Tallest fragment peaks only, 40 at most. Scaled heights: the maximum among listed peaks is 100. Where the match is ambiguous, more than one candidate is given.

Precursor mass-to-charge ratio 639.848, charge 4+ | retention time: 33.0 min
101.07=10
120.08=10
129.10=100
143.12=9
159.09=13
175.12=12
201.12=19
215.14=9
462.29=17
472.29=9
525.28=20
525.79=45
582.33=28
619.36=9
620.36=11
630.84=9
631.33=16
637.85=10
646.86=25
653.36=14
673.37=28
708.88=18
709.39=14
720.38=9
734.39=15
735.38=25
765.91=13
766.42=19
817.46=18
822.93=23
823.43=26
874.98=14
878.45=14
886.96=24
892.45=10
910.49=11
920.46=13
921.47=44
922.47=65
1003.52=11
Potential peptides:
1. EIKTQAIQNNAALLREAMASVER [0.90]
Monoisotopic mass: 2555.3490 Da; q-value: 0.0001; Protein match: Lactate utilization protein B (DEACI_1100, A0A8S0XVQ3); Protein's organism: Acididesulfobacillus acetoxydans; Order taken from the database: E1-I7, N10-A11, L13-E22
Annotated peaks: {"101.07": "immonium Q", "175.12": "y1+", "215.14": "a2+", "582.33": "b5-H2O+", "637.85": "y11++", "653.36": "b6-H2O+", "673.37": "y12++", "765.91": "y14++", "822.93": "y15++", "823.43": "y15++ isotope", "878.45": "y16-NH3++", "886.96": "y16++"}

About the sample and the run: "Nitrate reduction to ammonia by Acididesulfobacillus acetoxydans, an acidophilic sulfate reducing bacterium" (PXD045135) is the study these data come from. Sample: Acididesulfobacillus acetoxydans. The sample: strain: DSM 29876; material: cells; medium: anoxic basal medium with glycerol and yeast extract; time: mid-exponential phase; treatment: sulfate as electron acceptor (20 mM sulfate). The proteins underwent trypsin digestion. The instrument in this experiment was Orbitrap Exploris 480; ions were fragmented by HCD.